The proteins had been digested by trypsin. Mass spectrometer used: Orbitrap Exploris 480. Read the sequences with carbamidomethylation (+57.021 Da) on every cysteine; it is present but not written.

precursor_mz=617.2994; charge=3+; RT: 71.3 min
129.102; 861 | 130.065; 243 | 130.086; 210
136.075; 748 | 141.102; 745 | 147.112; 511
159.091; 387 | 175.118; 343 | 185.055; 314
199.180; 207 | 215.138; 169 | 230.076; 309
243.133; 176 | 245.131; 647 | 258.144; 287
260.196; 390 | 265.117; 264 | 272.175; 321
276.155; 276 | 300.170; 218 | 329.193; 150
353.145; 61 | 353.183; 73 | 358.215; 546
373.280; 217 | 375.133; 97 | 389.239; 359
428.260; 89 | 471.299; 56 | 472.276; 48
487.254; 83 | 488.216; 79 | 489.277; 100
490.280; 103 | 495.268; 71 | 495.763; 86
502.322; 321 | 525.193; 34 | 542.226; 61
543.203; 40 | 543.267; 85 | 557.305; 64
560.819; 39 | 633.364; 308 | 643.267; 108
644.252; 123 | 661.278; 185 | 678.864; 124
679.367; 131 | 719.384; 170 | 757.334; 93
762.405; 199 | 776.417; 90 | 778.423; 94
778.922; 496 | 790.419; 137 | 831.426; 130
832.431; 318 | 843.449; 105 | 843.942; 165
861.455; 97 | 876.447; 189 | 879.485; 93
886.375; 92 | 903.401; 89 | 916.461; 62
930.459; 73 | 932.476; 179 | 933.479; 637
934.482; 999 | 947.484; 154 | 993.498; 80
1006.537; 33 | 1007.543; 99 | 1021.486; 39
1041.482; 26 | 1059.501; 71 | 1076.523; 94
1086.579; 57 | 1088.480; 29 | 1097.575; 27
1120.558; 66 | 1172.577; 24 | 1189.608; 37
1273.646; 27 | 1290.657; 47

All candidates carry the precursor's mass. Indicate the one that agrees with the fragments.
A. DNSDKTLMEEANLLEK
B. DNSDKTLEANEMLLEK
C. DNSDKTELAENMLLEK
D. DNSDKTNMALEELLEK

B; DNSDKTLEANEMLLEK.

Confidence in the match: 99%
Fragment ions:
129.102,y1-H2O+
130.086,y1-NH3+
147.112,y1+
230.076,b2+
258.144,y2-H2O+
276.155,y2+
358.215,int MLL
375.133,int NEM
389.239,y3+
472.276,int KTLE
487.254,int EMLL
488.216,int NEML
502.322,y4+
543.203,b5-NH3+
633.364,y5+
643.267,b6-H2O+
644.252,b6-NH3+
661.278,b6+
757.334,b7-NH3+
762.405,y6+
876.447,y7+
886.375,b8-NH3+
903.401,b8+
930.459,y8-NH3+
947.484,y8+
1059.501,y9-NH3+
1076.523,y9+
1088.480,b10+
1172.577,y10-NH3+
1189.608,y10+
1290.657,y11+